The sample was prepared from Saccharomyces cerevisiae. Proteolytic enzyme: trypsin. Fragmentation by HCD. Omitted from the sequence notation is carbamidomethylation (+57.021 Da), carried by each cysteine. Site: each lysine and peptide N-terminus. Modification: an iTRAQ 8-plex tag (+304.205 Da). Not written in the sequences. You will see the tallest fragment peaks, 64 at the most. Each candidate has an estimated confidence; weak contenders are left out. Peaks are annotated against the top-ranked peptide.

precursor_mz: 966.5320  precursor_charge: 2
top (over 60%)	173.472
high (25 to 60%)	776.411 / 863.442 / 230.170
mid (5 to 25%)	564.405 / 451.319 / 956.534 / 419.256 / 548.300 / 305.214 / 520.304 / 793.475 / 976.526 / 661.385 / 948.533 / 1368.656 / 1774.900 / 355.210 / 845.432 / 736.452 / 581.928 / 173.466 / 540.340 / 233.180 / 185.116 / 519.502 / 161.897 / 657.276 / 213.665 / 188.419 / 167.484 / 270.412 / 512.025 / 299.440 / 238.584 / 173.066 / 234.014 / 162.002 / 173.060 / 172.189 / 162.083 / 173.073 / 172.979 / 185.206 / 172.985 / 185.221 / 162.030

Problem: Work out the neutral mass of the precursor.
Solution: 1931.049 Da, from (m/z − 1.00728) × 2.

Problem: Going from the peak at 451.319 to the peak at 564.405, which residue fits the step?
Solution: The match is leucine or isoleucine (L/I): gap 113.086, residue mass 113.084.

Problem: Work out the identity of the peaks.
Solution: 451.32 is y(1), 564.41 is y(2), 736.45 is y(4), 793.48 is y(5), 956.53 is y(6), 419.26 is b(1), 548.30 is b(2), 661.39 is b(3), 776.41 is b(4), 863.44 is b(5), 976.53 is b(6), 1368.66 is b(10), 845.43 is b(5)-H2O, 520.30 is a(2), 948.53 is a(6), 305.21 is tag ion

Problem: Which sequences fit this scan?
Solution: NELDSLYGGDLK
Est. probability: 99%